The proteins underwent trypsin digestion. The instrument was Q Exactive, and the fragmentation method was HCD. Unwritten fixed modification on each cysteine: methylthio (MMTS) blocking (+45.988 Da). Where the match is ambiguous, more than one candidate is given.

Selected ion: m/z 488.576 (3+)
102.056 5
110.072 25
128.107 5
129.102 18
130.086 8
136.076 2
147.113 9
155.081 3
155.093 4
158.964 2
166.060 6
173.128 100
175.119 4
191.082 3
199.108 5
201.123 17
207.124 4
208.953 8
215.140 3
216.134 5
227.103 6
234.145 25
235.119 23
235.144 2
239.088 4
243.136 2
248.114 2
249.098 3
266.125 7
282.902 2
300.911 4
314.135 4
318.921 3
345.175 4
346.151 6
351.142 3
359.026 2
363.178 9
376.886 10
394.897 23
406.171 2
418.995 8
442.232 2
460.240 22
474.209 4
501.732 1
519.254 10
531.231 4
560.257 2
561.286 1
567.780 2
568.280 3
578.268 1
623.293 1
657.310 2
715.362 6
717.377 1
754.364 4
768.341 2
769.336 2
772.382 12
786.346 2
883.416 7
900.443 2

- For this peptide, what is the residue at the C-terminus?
  The residue is lysine (K).

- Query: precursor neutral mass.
  1462.706 Da, which is the difference m/z − 1.00728 multiplied by 3.

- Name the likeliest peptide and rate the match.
  SLEPHQGPGTPESK - 99%

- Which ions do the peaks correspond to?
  [(173.128, "a2+"), (110.072, "H immonium"), (234.145, "y2+"), (235.119, "int(PH)"), (460.240, "y4+"), (129.102, "y1-H2O+"), (201.123, "b2+"), (772.382, "y8+"), (519.254, "y10++"), (363.178, "int(PHQ)"), (147.113, "y1+"), (130.086, "y1-NH3+"), (883.416, "y9-NH3+"), (266.125, "int(HQ)"), (715.362, "y7+"), (227.103, "int(EP)"), (199.108, "int(TP)"), (216.134, "y2-H2O+"), (102.056, "E immonium"), (314.135, "int(PES)"), (207.124, "int(PH-CO)"), (345.175, "y3-H2O+"), (215.140, "int(LE-CO)"), (155.081, "int(GP)"), (243.136, "int(LE)"), (442.232, "y4-H2O+"), (567.780, "y11++"), (900.443, "y9+"), (623.293, "y12-H2O++"), (561.286, "y5+")]

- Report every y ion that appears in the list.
  y1, y2, y4, y5, y7, y8, y9, y10 and y11.

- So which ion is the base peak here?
  m/z 173.128 is identified as a2+, representing the first 2 residues (SL), charge 1+, minus CO.